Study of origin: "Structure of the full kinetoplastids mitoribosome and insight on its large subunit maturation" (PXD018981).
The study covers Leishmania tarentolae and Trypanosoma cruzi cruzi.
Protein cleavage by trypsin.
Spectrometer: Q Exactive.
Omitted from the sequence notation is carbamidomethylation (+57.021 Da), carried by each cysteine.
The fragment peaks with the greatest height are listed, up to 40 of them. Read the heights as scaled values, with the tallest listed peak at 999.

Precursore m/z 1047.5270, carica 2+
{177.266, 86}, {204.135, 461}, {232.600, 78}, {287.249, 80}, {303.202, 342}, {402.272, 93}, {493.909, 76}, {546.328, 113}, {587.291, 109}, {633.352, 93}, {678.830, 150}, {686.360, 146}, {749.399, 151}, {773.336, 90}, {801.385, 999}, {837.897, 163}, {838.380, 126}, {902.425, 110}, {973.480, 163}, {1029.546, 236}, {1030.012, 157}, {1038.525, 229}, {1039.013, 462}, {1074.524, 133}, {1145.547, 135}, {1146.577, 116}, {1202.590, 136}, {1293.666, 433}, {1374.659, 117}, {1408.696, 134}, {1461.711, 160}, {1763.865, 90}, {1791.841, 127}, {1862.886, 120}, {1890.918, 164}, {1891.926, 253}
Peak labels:
801.385  b8
1039.013  precursor-NH3++
204.135  y2
1293.666  y15
303.202  y3
1891.926  b21 13C
1038.525  precursor-H2O++
1890.918  b21
837.897  b19-H2O++
973.480  b10
1461.711  b16
678.830  b15-H2O++
686.360  b7
1202.590  b13
1145.547  b12
1408.696  y16
1074.524  b11
1791.841  b20
838.380  b19-NH3++
1374.659  b15
546.328  y6
902.425  b9
587.291  b6
633.352  y7
402.272  y4
1763.865  a20
First choice: NSGATRVN[Deamidated]TATAGTASSGSVVGK - firm
Elemental formula: C83H144N28O35
Mass error: +2.2 ppm
Cleavages seen: 14 of 22